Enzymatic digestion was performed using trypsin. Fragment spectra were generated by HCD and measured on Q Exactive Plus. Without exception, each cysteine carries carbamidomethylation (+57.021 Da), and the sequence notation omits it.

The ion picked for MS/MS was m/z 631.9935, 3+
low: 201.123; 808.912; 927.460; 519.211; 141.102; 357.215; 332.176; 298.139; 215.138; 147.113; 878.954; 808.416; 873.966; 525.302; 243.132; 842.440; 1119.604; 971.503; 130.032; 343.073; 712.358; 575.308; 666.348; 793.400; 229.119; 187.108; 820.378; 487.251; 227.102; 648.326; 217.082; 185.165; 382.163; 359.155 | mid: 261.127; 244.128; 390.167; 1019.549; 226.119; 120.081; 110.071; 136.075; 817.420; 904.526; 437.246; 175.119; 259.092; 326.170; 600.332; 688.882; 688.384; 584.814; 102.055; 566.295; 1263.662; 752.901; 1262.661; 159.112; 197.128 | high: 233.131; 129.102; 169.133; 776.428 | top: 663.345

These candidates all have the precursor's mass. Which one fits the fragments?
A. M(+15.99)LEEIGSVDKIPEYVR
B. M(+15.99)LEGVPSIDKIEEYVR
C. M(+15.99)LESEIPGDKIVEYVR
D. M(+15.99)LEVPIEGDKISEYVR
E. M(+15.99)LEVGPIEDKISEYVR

Final answer: A, M(+15.99)LEEIGSVDKIPEYVR. Tally of matched b and y ions: 16 for A, 10 for B, 8 for C, 8 for D and 8 for E.

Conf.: almost certain, 99%
Explained peaks:
- 102.055: immonium E
- 136.075: immonium Y
- 159.112: int SV-CO
- 175.119: y1+
- 187.108: int SV
- 197.128: b2-CH4SO+
- 215.138: int LE-CO
- 227.102: int PE
- 233.131: a2+
- 243.132: int LE
- 244.128: int DK
- 259.092: int EE
- 261.127: b2+
- 326.170: b3-CH4SO+
- 332.176: y5++
- 357.215: int DKI
- 359.155: int GSVD
- 390.167: b3+
- 437.246: y3+
- 519.211: b4+
- 566.295: y4+
- 663.345: y5+
- 688.384: y12++
- 688.882: y12++ iso1
- 752.901: y13++
- 776.428: y6+
- 808.416: y14-H2O++
- 808.912: y14-NH3++
- 817.420: y14++
- 873.966: y15++
- 904.526: y7+
- 1019.549: y8+
- 1262.661: y11+
- 1263.662: y11+ iso1